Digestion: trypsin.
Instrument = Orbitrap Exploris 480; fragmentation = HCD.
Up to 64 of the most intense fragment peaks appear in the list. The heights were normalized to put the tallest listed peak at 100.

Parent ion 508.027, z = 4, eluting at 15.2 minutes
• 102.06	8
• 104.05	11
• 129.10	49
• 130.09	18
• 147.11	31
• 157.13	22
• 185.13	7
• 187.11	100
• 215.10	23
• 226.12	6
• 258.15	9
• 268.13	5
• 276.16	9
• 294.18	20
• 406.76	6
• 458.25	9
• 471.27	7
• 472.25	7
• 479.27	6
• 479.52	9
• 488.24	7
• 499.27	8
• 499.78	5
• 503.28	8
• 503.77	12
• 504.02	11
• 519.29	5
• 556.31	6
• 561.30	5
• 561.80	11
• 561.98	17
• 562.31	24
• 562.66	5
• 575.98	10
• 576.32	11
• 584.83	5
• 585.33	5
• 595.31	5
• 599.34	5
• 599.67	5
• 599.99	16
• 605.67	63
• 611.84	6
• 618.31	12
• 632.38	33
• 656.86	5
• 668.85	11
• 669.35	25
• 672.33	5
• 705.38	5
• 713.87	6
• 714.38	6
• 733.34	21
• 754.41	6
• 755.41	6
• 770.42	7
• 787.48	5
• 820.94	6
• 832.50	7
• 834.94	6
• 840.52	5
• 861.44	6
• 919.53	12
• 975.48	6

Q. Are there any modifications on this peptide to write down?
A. No modifications to list.

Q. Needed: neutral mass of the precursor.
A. 2028.079 Da, found by subtracting 1.00728 from the m/z and multiplying the difference by 4.

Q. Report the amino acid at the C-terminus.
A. It is lysine (K).

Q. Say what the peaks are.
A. 147.11 (y1 +K) | 276.16 (y2 +E) | 503.28 (y4 +NI) | 618.31 (y5 +D) | 733.34 (y6 +D) | 861.44 (y7 +K) | 975.48 (y8 +N) | 488.24 (y8++) | 595.31 (y10++ +TL) | 519.29 (y13+++ +RPI) | 561.98 (y14+++ +K) | 605.67 (y15+++ +M) | 479.27 (y16++++ +V) | 215.10 (b2 +DV) | 471.27 (b8++) | 584.83 (b10++ +LN) | 820.94 (b14++) | 129.10 (y1-H2O) | 130.09 (y1-NH3) | 258.15 (y2-H2O) | 576.32 (b10-NH3++) | 187.11 (a2) | 503.77 (precursor-NH3++++) | 102.06 (imm. E) | 104.05 (imm. M) | 479.52 (y16++++ isotope) | 504.02 (precursor-NH3++++ isotope) | 585.33 (b10++ isotope)

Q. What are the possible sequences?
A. DVMKRPITLNKDDNIEK, 0.99